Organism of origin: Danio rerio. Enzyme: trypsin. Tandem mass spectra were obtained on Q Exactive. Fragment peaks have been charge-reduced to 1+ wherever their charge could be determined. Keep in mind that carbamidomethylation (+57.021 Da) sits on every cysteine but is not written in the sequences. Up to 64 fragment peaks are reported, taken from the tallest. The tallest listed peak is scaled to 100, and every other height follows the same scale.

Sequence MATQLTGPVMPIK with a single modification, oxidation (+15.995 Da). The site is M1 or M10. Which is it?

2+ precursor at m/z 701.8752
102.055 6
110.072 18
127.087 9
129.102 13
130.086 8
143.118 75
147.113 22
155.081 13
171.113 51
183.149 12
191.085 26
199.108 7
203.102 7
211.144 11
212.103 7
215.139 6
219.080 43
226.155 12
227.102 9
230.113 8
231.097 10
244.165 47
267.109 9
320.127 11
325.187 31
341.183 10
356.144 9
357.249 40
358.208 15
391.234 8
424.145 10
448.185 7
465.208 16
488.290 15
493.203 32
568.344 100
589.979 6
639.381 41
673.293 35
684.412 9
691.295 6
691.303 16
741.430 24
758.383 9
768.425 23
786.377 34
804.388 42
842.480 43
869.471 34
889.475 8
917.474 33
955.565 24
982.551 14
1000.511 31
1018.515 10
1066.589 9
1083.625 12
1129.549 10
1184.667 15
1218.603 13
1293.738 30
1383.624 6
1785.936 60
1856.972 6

The modification resides on M1; written in full, M(ox)ATQLTGPVMPIK. M1, not M10, is consistent with b(2) at 219.080, y(8) at 842.480 and y(9) at 955.565.

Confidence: 95%
Peak assignments: y(1) 147.11, y(3) 357.25, y(4) 488.29, y(6) 684.41, y(7) 741.43, y(8) 842.48, y(9) 955.57, y(10) 1083.63, y(11) 1184.67, b(2) 219.08, b(3) 320.13, b(4) 448.19, y(1)-H2O 129.10, y(1)-NH3 130.09, y(10)-NH3 1066.59, b(2)-CH4SO 155.08, a(2) 191.09